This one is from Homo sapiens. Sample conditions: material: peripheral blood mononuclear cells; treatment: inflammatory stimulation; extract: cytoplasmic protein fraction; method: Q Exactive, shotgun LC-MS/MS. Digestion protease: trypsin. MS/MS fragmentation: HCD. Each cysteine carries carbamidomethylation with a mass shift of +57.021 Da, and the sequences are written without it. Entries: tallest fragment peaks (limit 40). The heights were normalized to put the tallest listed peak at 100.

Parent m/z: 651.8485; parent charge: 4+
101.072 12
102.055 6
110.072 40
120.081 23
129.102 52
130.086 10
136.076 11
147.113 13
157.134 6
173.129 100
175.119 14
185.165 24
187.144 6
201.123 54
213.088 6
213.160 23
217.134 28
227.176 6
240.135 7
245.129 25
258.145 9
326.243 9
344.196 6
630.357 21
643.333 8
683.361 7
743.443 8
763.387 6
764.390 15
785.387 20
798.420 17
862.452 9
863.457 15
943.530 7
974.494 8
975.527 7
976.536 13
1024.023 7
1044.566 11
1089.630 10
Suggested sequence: TVLPFVNTHPDKLRNPCPNKEK, probability 0.90
Mods: only the fixed ones
Formula: C115H186N34O33S
Calculated monoisotopic mass: 2603.3642 Da
Bonds covered: 6 of 21
Taxon: Homo sapiens
Observed mass: 2603.365 Da
Residues the ladder does not order: T1-V2, P4-F5, N7-H9, P10-E21
Marked peaks:
m/z 102.06: imm. E
m/z 110.07: imm. H
m/z 120.08: imm. F
m/z 129.10: y1-H2O
m/z 130.09: y1-NH3
m/z 147.11: y1
m/z 173.13: a2
m/z 185.17: internal VL-CO
m/z 201.12: b2
m/z 213.09: internal PD
m/z 213.16: internal VL
m/z 217.13: internal PF-CO
m/z 245.13: internal PF
m/z 258.15: y2-H2O
m/z 344.20: internal PFV
m/z 764.39: y19 3+
m/z 798.42: y13 2+
m/z 974.49: y16 2+
m/z 1024.02: y17 2+